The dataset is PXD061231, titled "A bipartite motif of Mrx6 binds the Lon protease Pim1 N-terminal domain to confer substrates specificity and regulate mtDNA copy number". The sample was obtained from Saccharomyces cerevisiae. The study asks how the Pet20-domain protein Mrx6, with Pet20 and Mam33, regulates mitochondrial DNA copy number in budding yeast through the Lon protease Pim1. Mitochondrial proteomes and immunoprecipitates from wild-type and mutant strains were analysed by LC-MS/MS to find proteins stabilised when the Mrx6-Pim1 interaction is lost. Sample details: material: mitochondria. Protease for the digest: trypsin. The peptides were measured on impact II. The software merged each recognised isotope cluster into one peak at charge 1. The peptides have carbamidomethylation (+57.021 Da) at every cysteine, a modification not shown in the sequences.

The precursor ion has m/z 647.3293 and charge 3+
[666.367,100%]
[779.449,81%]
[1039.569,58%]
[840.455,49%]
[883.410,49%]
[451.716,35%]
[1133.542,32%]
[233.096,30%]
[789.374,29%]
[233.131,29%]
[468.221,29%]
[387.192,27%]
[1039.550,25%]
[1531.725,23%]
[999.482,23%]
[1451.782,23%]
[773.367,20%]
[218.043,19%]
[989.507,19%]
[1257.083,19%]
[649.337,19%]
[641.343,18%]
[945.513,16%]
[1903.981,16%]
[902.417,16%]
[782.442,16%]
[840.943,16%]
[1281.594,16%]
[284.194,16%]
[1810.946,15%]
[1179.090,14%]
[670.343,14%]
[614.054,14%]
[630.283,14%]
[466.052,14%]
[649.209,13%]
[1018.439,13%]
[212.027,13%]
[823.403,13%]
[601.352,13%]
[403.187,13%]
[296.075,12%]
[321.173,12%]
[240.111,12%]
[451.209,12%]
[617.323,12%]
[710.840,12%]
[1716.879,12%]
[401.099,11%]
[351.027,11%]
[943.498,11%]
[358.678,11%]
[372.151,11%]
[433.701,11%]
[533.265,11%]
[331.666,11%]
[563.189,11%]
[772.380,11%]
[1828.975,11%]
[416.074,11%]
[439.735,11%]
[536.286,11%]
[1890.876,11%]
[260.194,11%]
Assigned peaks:
m/z 260.19: y2
m/z 666.37: y6
m/z 779.45: y7
m/z 1039.57: y9
m/z 1451.78: y12
m/z 840.46: y14²⁺
m/z 1810.95: y15
m/z 773.37: b6
m/z 451.21: b7²⁺
m/z 649.34: y6-NH3
m/z 883.41: b7-H2O
m/z 1531.73: b13-H2O
m/z 233.10: a2
Best hit: EMLDRQQPYIGAFMLK
Chance of being right: 0.99
Formula: C87H138N22O24S2; Intensity explained: 38%; Backbone bonds with an ion: 8 of 15; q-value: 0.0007; Organism: Saccharomyces cerevisiae; Observed mass: 1938.966 Da